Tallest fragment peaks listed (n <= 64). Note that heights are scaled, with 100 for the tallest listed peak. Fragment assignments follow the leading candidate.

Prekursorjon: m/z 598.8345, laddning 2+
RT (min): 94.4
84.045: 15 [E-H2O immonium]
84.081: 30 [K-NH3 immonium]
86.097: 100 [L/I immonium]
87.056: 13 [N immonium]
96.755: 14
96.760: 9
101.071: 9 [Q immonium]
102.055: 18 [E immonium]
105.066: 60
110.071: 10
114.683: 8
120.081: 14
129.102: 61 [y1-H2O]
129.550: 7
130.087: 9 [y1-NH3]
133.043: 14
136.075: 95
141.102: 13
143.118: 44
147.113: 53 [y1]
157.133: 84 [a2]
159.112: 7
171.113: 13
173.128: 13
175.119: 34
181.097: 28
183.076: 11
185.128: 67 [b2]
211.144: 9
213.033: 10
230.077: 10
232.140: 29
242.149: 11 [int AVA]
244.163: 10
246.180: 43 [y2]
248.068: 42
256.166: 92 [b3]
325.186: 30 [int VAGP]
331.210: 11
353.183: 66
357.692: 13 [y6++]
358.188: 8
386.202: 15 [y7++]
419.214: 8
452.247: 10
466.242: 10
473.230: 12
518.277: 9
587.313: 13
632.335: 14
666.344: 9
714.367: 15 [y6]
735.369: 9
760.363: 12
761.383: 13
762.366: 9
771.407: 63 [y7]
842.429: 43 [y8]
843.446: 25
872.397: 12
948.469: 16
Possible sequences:
* AIAVAGPENQVK - 0.99
Modifications: none
Error: -1.4 ppm
Bonds covered: 7 of 11
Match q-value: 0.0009
Protein match: Major vault protein (TRIADDRAFT_64160, B3S4E2)
Stretches of unproven order: A1-I2, P7-Q10

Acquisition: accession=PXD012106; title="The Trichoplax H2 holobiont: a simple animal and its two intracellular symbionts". The material is from Trichoplax sp. H2. The sample: material: whole animals. Proteins were subjected to digestion with trypsin. Data were collected with HCD fragmentation on Q Exactive.